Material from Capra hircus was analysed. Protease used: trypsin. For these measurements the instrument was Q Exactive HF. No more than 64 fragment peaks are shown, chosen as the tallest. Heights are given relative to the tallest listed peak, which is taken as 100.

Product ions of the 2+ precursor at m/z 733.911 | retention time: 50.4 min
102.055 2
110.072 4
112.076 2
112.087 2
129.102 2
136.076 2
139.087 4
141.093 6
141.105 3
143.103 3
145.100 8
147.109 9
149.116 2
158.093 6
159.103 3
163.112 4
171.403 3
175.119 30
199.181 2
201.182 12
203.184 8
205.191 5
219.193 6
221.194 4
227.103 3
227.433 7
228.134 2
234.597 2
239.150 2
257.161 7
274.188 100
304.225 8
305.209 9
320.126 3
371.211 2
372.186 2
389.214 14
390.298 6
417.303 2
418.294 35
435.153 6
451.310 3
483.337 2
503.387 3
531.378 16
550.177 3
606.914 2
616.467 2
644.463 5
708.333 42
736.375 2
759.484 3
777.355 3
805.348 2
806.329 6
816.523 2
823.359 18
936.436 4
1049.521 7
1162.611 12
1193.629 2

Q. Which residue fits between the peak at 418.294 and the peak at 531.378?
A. The gap is 113.084, which matches leucine or isoleucine (L/I), residue mass 113.084.

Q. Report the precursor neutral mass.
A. Neutral mass = 2 × (m/z − 1.00728) = 1465.807 Da.

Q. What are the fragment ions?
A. {"175.119": "y1+ +R", "274.188": "y2+ +V", "389.214": "y3+ +D", "708.333": "y6+ +GFD", "823.359": "y7+ +N(deam)", "936.436": "y8+ +L", "1049.521": "y9+ +L", "418.294": "b1+ +(itraq8)-L", "531.378": "b2+ +L", "644.463": "b3+ +L", "759.484": "b4+ +N(deam)", "816.523": "b5+ +G", "1193.629": "b8+ +FDD", "158.093": "y1-NH3+", "257.161": "y2-NH3+", "371.211": "y3-H2O+", "372.186": "y3-NH3+", "805.348": "y7-H2O+", "806.329": "y7-NH3+", "390.298": "a1+", "503.387": "a2+", "616.467": "a3+", "435.153": "internal-N(deam)GFD", "112.087": "imm R-NH3", "305.209": "intact tag"}

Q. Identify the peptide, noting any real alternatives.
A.
1. (itraq8)-LLLN(deam)GFDDVR, 99%

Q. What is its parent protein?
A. Ankyrin repeat and SAM domain-containing protein 1A (A0A8C2XTJ8), residues 740 to 749; number of other genes with the same peptide: 5.

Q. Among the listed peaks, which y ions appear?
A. y1, y2, y3, y6, y7, y8 and y9.